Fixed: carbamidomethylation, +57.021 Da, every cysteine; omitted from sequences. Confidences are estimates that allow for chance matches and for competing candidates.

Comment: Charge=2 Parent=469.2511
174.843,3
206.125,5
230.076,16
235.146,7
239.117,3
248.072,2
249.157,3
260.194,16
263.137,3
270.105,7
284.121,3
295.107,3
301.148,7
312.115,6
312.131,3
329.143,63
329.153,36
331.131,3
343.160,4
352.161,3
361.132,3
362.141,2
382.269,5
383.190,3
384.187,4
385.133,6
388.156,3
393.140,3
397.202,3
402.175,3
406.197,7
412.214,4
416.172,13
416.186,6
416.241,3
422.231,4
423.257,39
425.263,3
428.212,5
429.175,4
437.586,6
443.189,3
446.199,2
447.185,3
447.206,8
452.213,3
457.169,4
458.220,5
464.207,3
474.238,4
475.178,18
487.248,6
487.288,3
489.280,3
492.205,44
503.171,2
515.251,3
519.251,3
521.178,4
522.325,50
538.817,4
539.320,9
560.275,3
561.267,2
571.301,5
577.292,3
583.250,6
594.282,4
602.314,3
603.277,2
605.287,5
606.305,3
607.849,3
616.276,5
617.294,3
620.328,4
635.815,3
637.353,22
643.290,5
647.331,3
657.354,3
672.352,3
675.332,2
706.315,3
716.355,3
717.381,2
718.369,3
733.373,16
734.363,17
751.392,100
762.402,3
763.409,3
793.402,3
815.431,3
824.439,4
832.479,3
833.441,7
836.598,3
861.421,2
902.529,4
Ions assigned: 260.194 = y_2; 284.121 = b_3-NH3; 301.148 = b_3; 329.143 = int VND; 416.172 = b_4; 423.257 = y_3; 428.212 = int VNDV; 492.205 = int NDVY; 522.325 = y_4; 620.328 = y_5-NH3; 637.353 = y_5; 734.363 = y_6-NH3; 751.392 = y_6; 833.441 = y_7-NH3
Candidate peptides: {"SVNDVYIK": 0.99}
Modifications: none | Chemical formula: C42H68N10O14 | Theoretical neutral mass: 936.4916 Da | Precursor error: -4.3 ppm | Intensity explained: 50% | Bond coverage: 5 of 7 | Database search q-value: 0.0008 | Protein: Serpin peptidase inhibitor, clade D (heparin cofactor), member 1 (serpind1, A0A8C9XFF1) | Position in protein: 226-233 | Order not fixed by the main ion series: S1-V2, I7-K8

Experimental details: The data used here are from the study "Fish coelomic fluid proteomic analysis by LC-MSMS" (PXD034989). Enzymatic digestion was performed using trypsin. What were the spectra measured on? timsTOF Pro.